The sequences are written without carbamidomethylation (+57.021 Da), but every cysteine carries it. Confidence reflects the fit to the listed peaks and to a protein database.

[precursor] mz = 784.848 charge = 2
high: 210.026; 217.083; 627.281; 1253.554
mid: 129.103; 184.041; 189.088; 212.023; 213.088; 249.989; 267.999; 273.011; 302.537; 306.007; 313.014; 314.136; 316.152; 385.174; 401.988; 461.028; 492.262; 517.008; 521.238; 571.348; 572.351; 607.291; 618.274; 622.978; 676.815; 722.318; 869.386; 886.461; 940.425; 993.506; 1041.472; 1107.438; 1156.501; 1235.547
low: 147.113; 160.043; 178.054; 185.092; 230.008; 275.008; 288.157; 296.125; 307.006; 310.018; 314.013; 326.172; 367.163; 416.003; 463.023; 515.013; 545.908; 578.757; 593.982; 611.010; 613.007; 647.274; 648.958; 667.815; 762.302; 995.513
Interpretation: TDVPDTAFDDCGKK
Confidence in the match: secure
Next best: none
Mods: only the fixed ones; Formula: C65H101N17O26S; Cleavages seen: 10 of 13; Observed mass: 1567.681 Da
Peak identities:
| m/z | ion |
|---|---|
| 129.103 | y1-H2O |
| 147.113 | y1 |
| 185.092 | internal PD-CO |
| 189.088 | a2 |
| 213.088 | internal PD |
| 217.083 | b2 |
| 288.157 | a3 |
| 296.125 | internal PDT-H2O |
| 314.136 | internal PDT |
| 316.152 | b3 |
| 385.174 | internal PDTA |
| 492.262 | y4 |
| 521.238 | y9^2 |
| 578.757 | y10^2 |
| 607.291 | y5 |
| 618.274 | y11-H2O^2 |
| 627.281 | y11^2 |
| 647.274 | internal PDTAFD |
| 667.815 | y12-H2O^2 |
| 676.815 | y12^2 |
| 722.318 | y6 |
| 869.386 | y7 |
| 940.425 | y8 |
| 1041.472 | y9 |
| 1156.501 | y10 |
| 1235.547 | y11-H2O |
| 1253.554 | y11 |

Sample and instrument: The peptides come from proteins digested with trypsin. Mass spectrometer used: Q Exactive.